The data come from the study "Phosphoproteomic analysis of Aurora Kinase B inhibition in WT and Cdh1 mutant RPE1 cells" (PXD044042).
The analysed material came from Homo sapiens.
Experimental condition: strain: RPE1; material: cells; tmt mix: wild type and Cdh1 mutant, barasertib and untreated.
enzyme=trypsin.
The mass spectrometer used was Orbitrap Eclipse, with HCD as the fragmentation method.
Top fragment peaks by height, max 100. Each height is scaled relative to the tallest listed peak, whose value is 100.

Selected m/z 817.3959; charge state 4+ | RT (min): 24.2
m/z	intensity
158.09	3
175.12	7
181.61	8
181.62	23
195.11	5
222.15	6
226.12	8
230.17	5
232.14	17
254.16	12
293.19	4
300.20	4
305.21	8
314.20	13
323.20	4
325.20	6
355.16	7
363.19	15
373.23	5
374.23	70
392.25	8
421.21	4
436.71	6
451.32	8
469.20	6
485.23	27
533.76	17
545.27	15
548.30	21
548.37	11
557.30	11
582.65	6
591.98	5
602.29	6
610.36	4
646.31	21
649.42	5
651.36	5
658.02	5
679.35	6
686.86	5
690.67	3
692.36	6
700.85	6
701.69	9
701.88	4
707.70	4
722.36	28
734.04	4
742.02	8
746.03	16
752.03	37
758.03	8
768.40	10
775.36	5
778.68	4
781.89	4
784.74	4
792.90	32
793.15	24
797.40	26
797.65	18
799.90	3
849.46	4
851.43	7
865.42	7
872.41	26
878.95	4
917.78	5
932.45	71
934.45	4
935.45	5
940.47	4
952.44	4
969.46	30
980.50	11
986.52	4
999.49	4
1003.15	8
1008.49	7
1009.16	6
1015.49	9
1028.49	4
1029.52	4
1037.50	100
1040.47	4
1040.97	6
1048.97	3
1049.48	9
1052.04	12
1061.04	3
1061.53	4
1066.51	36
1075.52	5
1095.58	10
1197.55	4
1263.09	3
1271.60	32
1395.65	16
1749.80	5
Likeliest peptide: [TMTpro]-S[Phospho]PRPQQDPARPQEPTMPPPETPSEGR
Conf.: firm
Precursor error: +1.0 ppm; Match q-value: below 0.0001
Peak identities: 158.09 = y1-NH3; 175.12 = y1; 195.11 = int. PP; 226.12 = int. PQ; 232.14 = y2; 254.16 = int. PR; 305.21 = intact tag; 314.20 = b3-H3PO4++; 325.20 = int. PAR; 355.16 = int. PQE; 363.19 = b3++; 421.21 = int. PPPE; 436.71 = y8++; 469.20 = int. PQQD; 485.23 = y9++; 533.76 = y10++; 545.27 = y5; 548.30 = b7-H3PO4++; 646.31 = y6; 679.35 = int. PARPQE; 690.67 = b15+++; 722.36 = int. PRPQQD; 775.36 = y7; 792.90 = p-H3PO4++++; 793.15 = p-H3PO4++++ iso1; 872.41 = y8; 932.45 = y25+++; 952.44 = y9-NH3; 969.46 = y9; 986.52 = b15-H3PO4++; 1028.49 = y19-H2O++; 1037.50 = y19++; 1049.48 = y10-NH3; 1052.04 = b16-H3PO4++; 1066.51 = y10; 1095.58 = b7-H3PO4; 1197.55 = y11; 1263.09 = y23-NH3++; 1271.60 = y23++; 1395.65 = y13; 1749.80 = y16